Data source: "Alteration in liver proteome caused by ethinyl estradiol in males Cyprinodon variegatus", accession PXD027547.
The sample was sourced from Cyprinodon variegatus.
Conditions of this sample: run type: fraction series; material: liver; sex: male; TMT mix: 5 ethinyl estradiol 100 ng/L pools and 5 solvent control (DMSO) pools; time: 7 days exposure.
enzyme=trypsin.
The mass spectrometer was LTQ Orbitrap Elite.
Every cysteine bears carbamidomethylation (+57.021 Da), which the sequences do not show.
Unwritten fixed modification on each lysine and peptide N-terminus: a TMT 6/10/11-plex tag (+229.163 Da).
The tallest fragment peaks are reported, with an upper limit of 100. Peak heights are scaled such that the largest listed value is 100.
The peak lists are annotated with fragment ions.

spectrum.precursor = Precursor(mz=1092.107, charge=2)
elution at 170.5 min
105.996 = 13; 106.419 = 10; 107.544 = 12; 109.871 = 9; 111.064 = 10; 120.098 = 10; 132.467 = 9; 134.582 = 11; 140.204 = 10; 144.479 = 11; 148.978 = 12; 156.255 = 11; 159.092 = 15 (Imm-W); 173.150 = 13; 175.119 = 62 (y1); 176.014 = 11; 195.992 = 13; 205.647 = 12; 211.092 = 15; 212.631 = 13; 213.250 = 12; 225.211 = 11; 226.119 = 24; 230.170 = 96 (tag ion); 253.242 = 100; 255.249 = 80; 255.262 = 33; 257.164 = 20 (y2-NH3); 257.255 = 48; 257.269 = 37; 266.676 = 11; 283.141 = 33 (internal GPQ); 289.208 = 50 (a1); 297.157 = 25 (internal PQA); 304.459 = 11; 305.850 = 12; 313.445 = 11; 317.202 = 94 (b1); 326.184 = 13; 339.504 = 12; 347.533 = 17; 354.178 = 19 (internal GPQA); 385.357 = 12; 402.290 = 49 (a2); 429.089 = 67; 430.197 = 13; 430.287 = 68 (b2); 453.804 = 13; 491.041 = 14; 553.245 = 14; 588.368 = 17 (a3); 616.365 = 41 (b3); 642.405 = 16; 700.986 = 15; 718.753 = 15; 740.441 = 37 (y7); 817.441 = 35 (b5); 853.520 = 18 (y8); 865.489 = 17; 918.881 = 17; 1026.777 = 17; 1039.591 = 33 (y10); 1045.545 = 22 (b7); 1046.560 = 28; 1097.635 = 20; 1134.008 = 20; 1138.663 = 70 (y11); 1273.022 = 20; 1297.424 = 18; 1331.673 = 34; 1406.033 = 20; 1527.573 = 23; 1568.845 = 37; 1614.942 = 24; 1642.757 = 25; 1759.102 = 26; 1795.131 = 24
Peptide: SLWSNIDVGEIGPQALVR
Estimated probability: 0.99
PTMs: only the fixed ones | Molecular formula: C95[13C]4H160N25[15N]O29 | Monoisotopic mass: 2182.1949 Da | Explained intensity: 40% | Bond coverage: 9 of 17 | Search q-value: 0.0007 | Source protein: Hemoglobin subunit epsilon 1 (A0A3Q2D152) | Protein positions: 14-31 | Precursor neutral mass: 2182.199 Da | Cleavage: one end was not made by the enzyme